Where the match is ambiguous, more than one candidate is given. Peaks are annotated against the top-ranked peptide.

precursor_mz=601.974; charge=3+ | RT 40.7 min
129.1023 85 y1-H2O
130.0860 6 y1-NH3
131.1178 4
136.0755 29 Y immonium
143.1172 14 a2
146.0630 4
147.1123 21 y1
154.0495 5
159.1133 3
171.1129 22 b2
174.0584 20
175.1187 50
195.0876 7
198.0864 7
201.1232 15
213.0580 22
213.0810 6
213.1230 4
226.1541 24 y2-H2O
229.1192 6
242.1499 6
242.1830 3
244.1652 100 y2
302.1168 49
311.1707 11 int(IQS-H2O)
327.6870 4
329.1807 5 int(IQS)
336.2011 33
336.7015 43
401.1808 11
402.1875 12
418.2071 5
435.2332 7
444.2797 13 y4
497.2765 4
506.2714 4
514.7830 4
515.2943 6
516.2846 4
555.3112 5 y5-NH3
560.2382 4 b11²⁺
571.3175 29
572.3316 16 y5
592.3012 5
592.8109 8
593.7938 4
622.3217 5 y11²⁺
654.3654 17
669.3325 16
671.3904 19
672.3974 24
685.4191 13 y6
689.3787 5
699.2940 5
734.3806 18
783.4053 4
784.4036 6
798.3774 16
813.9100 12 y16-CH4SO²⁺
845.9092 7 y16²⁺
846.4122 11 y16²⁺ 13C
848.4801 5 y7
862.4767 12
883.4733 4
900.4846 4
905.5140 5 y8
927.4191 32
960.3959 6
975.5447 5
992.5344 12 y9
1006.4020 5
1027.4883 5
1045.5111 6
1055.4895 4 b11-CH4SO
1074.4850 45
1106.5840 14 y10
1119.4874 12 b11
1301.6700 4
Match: LGSM(ox)VGHNSGYIQSLPK (confidence 0.99)
Chemical formula: C78H126N22O25S; Measured neutral mass: 1802.900 Da; Residues the ladder does not order: S3-G6, S14-L15

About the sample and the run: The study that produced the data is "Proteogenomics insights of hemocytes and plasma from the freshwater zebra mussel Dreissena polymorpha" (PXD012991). The origin of the sample is Dreissena polymorpha. The proteins underwent trypsin digestion. The data come from Q Exactive.